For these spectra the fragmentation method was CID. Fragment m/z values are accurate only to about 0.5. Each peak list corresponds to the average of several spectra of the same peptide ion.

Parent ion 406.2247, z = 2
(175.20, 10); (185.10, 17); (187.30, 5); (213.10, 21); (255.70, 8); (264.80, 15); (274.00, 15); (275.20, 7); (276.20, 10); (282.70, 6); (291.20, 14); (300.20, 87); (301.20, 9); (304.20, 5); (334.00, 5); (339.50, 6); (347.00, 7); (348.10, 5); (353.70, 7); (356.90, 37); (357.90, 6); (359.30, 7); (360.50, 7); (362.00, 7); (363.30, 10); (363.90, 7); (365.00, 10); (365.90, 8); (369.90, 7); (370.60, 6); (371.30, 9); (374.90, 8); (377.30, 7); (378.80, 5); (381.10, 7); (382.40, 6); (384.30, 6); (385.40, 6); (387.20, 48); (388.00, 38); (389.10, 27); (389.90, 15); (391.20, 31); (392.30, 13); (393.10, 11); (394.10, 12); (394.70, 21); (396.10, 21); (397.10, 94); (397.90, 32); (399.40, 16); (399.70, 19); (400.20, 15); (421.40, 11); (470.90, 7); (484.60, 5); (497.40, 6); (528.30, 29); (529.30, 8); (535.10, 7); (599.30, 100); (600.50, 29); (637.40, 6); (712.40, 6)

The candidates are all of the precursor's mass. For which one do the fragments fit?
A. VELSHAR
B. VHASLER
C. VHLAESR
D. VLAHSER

Option D, VLAHSER. Matching b and y ions: 4 for A, 5 for B, 7 for C and 12 for D.

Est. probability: 99%
Ions assigned: {"y1": 175.20, "y2": 304.20, "y3": 391.20, "y4": 528.30, "y4 2+": 264.80, "y5": 599.30, "y5 2+": 300.20, "y6": 712.40, "y6 2+": 356.90, "b2": 213.10, "b4": 421.40, "b6": 637.40, "a2": 185.10, "parent-H2O 2+": 397.10, "y4 M+1": 529.30}